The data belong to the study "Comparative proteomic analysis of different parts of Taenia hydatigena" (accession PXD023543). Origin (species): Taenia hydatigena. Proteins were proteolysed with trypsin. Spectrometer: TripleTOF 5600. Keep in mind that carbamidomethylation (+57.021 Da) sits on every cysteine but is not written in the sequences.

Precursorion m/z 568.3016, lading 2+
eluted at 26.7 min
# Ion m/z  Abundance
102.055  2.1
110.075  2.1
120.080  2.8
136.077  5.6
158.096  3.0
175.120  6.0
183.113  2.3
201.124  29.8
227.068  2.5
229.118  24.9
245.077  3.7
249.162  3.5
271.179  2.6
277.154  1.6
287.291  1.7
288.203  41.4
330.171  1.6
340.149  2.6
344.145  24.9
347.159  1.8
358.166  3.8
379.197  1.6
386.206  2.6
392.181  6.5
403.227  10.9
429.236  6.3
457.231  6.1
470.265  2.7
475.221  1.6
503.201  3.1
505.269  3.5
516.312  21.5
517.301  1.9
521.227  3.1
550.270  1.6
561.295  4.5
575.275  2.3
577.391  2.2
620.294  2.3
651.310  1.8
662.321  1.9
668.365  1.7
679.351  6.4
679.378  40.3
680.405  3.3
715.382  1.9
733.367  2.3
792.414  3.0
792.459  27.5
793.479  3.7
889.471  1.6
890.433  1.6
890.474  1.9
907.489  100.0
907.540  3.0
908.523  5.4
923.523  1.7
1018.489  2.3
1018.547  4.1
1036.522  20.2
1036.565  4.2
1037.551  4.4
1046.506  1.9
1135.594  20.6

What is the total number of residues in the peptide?
9 residues.

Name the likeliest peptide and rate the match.
VEDLYLDLR - 0.99

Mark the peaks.
E immonium: 102.055
Y immonium: 136.077
y1: 175.120
a2: 201.124
int. ED-18: 227.068
b2: 229.118
int. ED: 245.077
y2-17: 271.179
int. LY: 277.154
y2: 288.203
b3: 344.145
y3-17: 386.206
int. DLY: 392.181
y3: 403.227
a4: 429.236
b4: 457.231
int. DLYL: 505.269
y4: 516.312
int. EDLY: 521.227
b5: 620.294
y5: 679.378
b6: 733.367
y6: 792.459
y7-18: 889.471
y7-17: 890.474
y7: 907.489
y8: 1036.522
precursor: 1135.594

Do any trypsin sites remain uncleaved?
Zero.

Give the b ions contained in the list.
b2, b3, b4, b5 and b6.